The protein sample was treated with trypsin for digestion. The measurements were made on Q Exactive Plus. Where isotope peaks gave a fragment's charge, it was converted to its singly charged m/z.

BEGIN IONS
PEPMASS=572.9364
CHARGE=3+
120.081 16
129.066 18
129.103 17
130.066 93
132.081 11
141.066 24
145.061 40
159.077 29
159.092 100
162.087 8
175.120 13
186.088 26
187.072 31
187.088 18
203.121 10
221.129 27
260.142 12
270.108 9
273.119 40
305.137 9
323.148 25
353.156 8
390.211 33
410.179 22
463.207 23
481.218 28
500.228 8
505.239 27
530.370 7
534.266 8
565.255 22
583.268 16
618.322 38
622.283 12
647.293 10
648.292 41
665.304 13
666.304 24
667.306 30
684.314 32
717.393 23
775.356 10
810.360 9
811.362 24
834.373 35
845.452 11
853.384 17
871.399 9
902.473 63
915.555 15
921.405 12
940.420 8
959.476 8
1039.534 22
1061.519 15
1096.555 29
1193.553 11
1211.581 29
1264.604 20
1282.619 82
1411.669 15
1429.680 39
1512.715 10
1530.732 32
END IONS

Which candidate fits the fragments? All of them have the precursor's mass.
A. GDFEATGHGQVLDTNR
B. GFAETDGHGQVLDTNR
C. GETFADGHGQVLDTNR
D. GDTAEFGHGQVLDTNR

C
The b and y ion matches total 9 for A, 11 for B, 14 for C and 9 for D.

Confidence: confident, 99%
Matched peaks:
- y12, 1282.619
- y8, 902.473
- y13, 1429.680
- y5, 618.322
- y3, 390.211
- y14, 1530.732
- b2, 187.072
- y11, 1211.581
- y10, 1096.555
- a2, 159.077
- y4, 505.239
- internal-HGQ, 323.148
- y6, 717.393
- y9, 1039.534
- y12-H2O, 1264.604
- immonium F, 120.081
- y13-H2O, 1411.669
- y1, 175.120
- y7, 845.452
- y14-H2O, 1512.715
- b3-H2O, 270.108